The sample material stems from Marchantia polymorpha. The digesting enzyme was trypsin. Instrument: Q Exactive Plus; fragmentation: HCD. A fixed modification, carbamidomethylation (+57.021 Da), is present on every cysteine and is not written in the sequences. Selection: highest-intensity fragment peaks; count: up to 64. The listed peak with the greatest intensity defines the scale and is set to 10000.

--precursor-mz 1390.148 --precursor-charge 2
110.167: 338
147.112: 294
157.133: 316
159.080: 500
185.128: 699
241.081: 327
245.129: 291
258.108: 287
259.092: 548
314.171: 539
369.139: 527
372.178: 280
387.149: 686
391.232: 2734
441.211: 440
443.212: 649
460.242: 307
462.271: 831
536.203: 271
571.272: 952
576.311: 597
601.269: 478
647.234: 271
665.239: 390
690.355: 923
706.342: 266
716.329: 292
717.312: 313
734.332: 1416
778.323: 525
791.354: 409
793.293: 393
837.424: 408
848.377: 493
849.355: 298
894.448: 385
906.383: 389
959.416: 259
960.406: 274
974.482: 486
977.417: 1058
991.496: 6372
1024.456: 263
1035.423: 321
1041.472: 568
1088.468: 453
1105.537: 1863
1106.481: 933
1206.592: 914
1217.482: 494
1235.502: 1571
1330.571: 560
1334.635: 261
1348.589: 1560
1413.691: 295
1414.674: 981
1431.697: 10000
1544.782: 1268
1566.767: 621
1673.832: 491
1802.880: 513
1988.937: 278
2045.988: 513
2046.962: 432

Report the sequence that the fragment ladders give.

Converting the precursor at m/z 1390.148 (2+) to neutral mass gives 2778.281 Da.

Series: y; read from: C-terminus; start: water plus a proton (19.018):
y1 147.112: +128.094 = K
y3 391.232: +244.120 = possibly F + P, or L/I + M (order not shown)
y4 462.271: +71.039 = A
y5 576.311: +114.040 = N
y6 690.355: +114.044 = N
y7 837.424: +147.069 = F
y8 894.448: +57.024 = G
y9 991.496: +97.048 = P
y10 1105.537: +114.041 = N
y11 1206.592: +101.055 = T
y12 1334.635: +128.043 = Q
y13 1431.697: +97.062 = P
y14 1544.782: +113.085 = L/I
y15 1673.832: +129.050 = E
y16 1802.880: +129.048 = E
y18 1988.937: +186.057 = possibly A + D, or E + G (order not shown)
Gap from the last y ion to MH+: 790.35 = residues left unassigned

b series, N-terminal end first, starting from the mass of a proton (1.007):
b2 185.128: +184.121 = possibly A + L/I (order not shown)
b3 314.171: +129.043 = E
b4 443.212: +129.041 = E
b5 571.272: +128.060 = Q
b6 734.332: +163.060 = Y
b7 791.354: +57.022 = G
b8 848.377: +57.023 = G
b9 977.417: +129.040 = E
b11 1235.502: +258.085 = perhaps E + E
b12 1348.589: +113.087 = L/I

Result: <gap 184.121>EEQYGGEEELPQTNPGFNNA<gap 244.120>K, incomplete where a mass is shown. L stands for leucine or isoleucine, which have the same mass.

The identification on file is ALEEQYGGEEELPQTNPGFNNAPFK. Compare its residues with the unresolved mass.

The gap of 184.121 is AL, calculated 184.121.
The gap of 244.120 is PF, calculated 244.121.
Its calculated mass is 2778.277 Da, and the precursor gives 2778.281.

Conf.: secure, 99%
Ions assigned: 1431.697 is y13, 991.496 is y9, 391.232 is y3, 1105.537 is y10, 1235.502 is b11, 1348.589 is b12, 734.332 is b6, 1544.782 is y14, 977.417 is b9, 1414.674 is y13-NH3, 571.272 is b5, 690.355 is y6, 1206.592 is y11, 462.271 is y4, 185.128 is b2, 387.149 is internal EEQ, 443.212 is b4, 576.311 is y5, 1330.571 is b12-H2O, 259.092 is internal EE, 314.171 is b3, 369.139 is internal EEQ-H2O, 1802.880 is y16, 1217.482 is b11-H2O, 848.377 is b8, 1673.832 is y15, 974.482 is y9-NH3, 601.269 is internal PGFNNA, 441.211 is internal PQTN, 791.354 is b7, 837.424 is y7, 894.448 is y8, 241.081 is internal EE-H2O, 157.133 is a2, 717.312 is b6-NH3, 1413.691 is y13-H2O, 147.112 is y1, 716.329 is b6-H2O, 245.129 is internal PF, 258.108 is internal EQ, 372.178 is internal LEE, 1988.937 is y18, 960.406 is b9-NH3, 706.342 is a6, 1334.635 is y12, 959.416 is b9-H2O